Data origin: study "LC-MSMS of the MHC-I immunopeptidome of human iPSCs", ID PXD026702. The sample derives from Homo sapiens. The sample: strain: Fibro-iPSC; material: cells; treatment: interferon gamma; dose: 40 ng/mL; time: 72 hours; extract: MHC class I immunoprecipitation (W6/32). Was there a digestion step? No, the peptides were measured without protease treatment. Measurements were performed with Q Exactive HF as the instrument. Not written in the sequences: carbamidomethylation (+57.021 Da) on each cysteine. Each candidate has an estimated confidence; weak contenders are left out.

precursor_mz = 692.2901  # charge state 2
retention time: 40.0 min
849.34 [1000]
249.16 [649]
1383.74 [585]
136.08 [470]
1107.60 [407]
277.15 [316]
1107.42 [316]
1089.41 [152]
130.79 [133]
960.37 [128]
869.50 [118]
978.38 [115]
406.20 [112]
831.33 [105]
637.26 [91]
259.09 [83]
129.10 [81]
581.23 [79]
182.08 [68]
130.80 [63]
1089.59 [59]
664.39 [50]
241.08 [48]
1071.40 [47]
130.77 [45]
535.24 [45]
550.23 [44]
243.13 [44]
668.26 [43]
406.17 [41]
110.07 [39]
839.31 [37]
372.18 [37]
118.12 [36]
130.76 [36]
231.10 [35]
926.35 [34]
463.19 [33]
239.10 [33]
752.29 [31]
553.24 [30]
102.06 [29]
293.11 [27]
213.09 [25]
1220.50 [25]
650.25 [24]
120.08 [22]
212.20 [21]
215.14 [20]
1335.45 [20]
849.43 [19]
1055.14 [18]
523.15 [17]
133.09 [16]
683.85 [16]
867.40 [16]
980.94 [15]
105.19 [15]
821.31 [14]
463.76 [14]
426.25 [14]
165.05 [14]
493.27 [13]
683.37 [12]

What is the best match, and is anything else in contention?
YLEEPDSSGHSY (very high)

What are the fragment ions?
y8: 849.34
a2: 249.16
immonium Y: 136.08
b2: 277.15
y10: 1107.42
y10-H2O: 1089.41
y9-H2O: 960.37
y9: 978.38
b3: 406.20
y8-H2O: 831.33
y6: 637.26
int. EE: 259.09
int. PDSSGH: 581.23
y1: 182.08
int. EE-H2O: 241.08
b4: 535.24
y5: 550.23
int. LE: 243.13
y3: 406.17
immonium H: 110.07
int. LEE: 372.18
int. EE-CO: 231.10
y4: 463.19
y7: 752.29
immonium E: 102.06
int. PD: 213.09
y11: 1220.50
int. LE-CO: 215.14